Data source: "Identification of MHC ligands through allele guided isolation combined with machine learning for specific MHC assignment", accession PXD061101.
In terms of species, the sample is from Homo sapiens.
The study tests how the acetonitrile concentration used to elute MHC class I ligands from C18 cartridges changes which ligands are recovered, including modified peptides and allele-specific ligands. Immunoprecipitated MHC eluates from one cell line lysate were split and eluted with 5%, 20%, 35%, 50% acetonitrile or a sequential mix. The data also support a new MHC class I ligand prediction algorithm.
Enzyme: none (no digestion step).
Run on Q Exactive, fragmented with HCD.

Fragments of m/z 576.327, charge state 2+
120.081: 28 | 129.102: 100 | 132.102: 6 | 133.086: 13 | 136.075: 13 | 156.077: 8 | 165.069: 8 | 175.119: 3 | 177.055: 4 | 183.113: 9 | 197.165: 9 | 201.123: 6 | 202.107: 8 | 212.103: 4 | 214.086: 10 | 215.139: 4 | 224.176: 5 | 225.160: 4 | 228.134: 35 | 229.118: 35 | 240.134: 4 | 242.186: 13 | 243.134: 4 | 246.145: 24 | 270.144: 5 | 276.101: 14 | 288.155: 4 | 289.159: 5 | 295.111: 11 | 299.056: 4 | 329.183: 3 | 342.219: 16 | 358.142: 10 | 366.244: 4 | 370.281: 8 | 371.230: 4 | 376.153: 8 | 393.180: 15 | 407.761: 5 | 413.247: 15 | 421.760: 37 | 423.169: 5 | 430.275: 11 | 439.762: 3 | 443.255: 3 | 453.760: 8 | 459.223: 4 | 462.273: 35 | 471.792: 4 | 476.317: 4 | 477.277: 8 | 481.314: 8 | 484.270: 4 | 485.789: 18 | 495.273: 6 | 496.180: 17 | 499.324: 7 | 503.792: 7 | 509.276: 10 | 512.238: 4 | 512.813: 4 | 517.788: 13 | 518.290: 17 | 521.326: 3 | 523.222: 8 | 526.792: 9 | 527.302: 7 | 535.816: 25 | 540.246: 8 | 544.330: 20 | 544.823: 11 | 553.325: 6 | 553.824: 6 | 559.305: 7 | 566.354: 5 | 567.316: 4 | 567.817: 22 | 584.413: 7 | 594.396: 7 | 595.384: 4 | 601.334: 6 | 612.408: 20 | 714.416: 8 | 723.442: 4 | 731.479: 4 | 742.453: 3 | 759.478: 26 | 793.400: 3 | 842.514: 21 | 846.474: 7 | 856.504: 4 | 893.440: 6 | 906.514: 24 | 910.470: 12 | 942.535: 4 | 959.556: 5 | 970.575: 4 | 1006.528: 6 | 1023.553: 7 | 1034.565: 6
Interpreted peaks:
| m/z | ion |
|---|---|
| 120.081 | imm. F |
| 224.176 | b2-H2O |
| 225.160 | b2-NH3 |
| 228.134 | y2-H2O |
| 229.118 | y2-NH3 |
| 242.186 | b2 |
| 246.145 | y2 |
| 329.183 | y3-CH4SO |
| 370.281 | b3 |
| 371.230 | LKE internal |
| 376.153 | y3-NH3 |
| 393.180 | y3 |
| 423.169 | FM[Oxidation]Q internal |
| 453.760 | b7++ |
| 481.314 | b4-H2O |
| 499.324 | b4 |
| 509.276 | b8-NH3++ |
| 517.788 | b8++ |
| 518.290 | b8++ iso1 |
| 523.222 | y4-NH3 |
| 540.246 | y4 |
| 544.330 | prec-CH4SO++ |
| 567.817 | prec-NH3++ |
| 584.413 | a5 |
| 594.396 | b5-H2O |
| 595.384 | b5-NH3 |
| 612.408 | b5 |
| 731.479 | a6 |
| 742.453 | b6-NH3 |
| 759.478 | b6 |
| 842.514 | b7-CH4SO |
| 846.474 | y7-CH4SO |
| 893.440 | y7-NH3 |
| 906.514 | b7 |
| 910.470 | y7 |
| 959.556 | y8-CH4SO |
| 970.575 | b8-CH4SO |
| 1006.528 | y8-NH3 |
| 1023.553 | y8 |
| 1034.565 | b8 |
Call: KLKEIFM[Oxidation]QV
Conf.: secure, 99%
Modified residues: oxidation on M7 | Calculated monoisotopic mass: 1150.6420 Da | Bonds covered: 8 of 8 | From protein: Myosin-10 (MYH10, P35580) | Location: 1850-1858 | Measured neutral mass: 1150.639 Da | Order taken from the database: none